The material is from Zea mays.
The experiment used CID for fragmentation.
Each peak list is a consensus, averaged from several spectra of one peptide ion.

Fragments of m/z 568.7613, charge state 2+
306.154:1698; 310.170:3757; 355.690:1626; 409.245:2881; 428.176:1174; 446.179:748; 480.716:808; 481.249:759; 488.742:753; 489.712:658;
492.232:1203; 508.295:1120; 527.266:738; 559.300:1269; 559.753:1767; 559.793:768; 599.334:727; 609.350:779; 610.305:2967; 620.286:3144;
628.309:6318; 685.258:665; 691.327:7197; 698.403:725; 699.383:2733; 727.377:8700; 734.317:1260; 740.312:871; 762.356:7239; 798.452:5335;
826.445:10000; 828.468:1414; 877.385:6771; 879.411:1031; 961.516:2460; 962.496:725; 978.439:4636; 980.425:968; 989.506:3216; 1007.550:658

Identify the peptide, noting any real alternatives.
SATDAAQWMR
Confidence: 0.99

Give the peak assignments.
306.154 y2, 428.176 b5-H2O, 446.179 b5, 480.716 y8-H2O++, 489.712 y8++, 492.232 y3, 559.753 p-H2O++, 620.286 y4, 691.327 y5, 762.356 y6, 877.385 y7, 978.439 y8

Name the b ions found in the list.
b5.

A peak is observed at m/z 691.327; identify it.
Ion: y5. m/z: 691.327. Corresponds to the last 5 residues (AQWMR), charge 1+.

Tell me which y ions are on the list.
y2, y3, y4, y5, y6, y7 and y8.